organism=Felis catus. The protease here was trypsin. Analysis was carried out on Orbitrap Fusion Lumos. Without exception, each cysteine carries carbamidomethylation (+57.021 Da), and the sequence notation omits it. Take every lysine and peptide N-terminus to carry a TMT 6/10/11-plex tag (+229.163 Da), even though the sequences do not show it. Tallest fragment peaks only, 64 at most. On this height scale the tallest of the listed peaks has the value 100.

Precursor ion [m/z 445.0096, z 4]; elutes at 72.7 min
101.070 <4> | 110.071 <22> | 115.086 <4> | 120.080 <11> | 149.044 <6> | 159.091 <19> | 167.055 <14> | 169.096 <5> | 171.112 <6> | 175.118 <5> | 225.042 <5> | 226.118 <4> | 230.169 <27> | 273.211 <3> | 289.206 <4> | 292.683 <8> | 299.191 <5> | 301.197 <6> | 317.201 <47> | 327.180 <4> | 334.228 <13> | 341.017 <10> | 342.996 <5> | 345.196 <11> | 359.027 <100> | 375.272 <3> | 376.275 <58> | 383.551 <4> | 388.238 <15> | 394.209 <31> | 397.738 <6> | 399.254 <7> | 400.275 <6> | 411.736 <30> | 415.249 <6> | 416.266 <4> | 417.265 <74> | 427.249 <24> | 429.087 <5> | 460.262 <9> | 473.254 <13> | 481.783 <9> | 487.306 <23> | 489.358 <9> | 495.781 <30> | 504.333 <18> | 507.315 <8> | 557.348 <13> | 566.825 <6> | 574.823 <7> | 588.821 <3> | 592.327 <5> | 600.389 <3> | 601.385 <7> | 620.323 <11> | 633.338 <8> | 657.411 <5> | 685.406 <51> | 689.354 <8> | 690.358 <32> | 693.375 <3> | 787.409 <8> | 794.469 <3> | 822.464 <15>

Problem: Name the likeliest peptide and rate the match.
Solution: DVLQHPAWPQK
Confidence: confident

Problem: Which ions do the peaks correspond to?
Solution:
101.07  Q immonium
110.07  H immonium
159.09  W immonium
169.10  internal PA
226.12  internal PQ
230.17  cleaved tag
292.68  y3-NH3^2
301.20  y3^2
317.20  a1
345.20  b1
376.28  y1
411.74  b5^2
416.27  a2
460.26  b6^2
487.31  y2-NH3
495.78  b7^2
504.33  y2
557.35  b3
588.82  b8^2
601.39  y3
657.41  a4
685.41  b4
794.47  a5
822.46  b5

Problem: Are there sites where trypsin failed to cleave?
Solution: Zero missed sites.

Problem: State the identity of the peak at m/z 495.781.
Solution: You are looking at b7^2 at m/z 495.781, which corresponds to the first 7 residues (DVLQHPA), charge 2+.

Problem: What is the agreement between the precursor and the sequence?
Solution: Theory gives m/z 445.0095; the error is then +0.3 ppm.

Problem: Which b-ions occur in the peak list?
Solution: b1, b3, b4, b5, b6, b7 and b8.